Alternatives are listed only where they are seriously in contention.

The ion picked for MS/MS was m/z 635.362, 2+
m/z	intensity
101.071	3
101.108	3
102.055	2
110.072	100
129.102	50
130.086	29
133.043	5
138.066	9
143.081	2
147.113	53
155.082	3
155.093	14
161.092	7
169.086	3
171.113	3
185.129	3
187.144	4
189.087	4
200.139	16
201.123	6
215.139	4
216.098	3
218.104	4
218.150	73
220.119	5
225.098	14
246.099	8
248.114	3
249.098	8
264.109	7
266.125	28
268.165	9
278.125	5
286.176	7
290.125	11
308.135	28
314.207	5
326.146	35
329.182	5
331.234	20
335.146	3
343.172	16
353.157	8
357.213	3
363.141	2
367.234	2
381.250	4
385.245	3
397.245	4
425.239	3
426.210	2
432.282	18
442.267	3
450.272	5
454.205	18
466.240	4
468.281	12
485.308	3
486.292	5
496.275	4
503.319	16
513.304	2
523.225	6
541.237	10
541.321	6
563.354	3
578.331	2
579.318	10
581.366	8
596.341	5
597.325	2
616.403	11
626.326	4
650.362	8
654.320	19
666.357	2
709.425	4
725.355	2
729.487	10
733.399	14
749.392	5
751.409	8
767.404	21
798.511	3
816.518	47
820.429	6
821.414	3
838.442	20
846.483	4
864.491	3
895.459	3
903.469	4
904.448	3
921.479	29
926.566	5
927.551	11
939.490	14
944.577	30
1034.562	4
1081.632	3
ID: TSHQSLLATIAK
Probability: 75%
Not ruled out: none of these, 25%
Annotation: Imm-Q (101.07) | Imm-K (101.11) | Imm-H (110.07) | y1-18 (129.10) | y1-17 (130.09) | y1 (147.11) | a2 (161.09) | int LA (185.13) | int TI-28 (187.14) | b2 (189.09) | y2-18 (200.14) | y2-17 (201.12) | int TI (215.14) | int QS (216.10) | y2 (218.15) | int SH (225.10) | int HQ (266.13) | int LAT-18 (268.17) | int LAT (286.18) | b3-18 (308.14) | y3-17 (314.21) | b3 (326.15) | int QSL (329.18) | y3 (331.23) | int SHQ-18 (335.15) | int SHQ (353.16) | int ATIA (357.21) | int SLLA (385.25) | a4 (426.21) | y4 (432.28) | int QSLL (442.27) | b4 (454.21) | int HQSL (466.24) | y5-18 (485.31) | y5-17 (486.29) | y5 (503.32) | b5-18 (523.23) | b5 (541.24) | y10^2 (541.32) | y6 (616.40) | a6 (626.33) | b6 (654.32) | y7 (729.49) | b7-18 (749.39) | b7 (767.40) | y8-18 (798.51) | y8 (816.52) | b8-18 (820.43) | b8-17 (821.41) | b8 (838.44) | b9-18 (921.48) | y9-18 (926.57) | y9-17 (927.55) | b9 (939.49) | y9 (944.58) | b10-18 (1034.56) | y10 (1081.63)

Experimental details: The sample originates from Spodoptera frugiperda. Sample details: extract: in-gel tryptic digest. Proteolysis was carried out with trypsin. MS instrument: Q Exactive HF. Where isotope peaks gave a fragment's charge, it was converted to its singly charged m/z.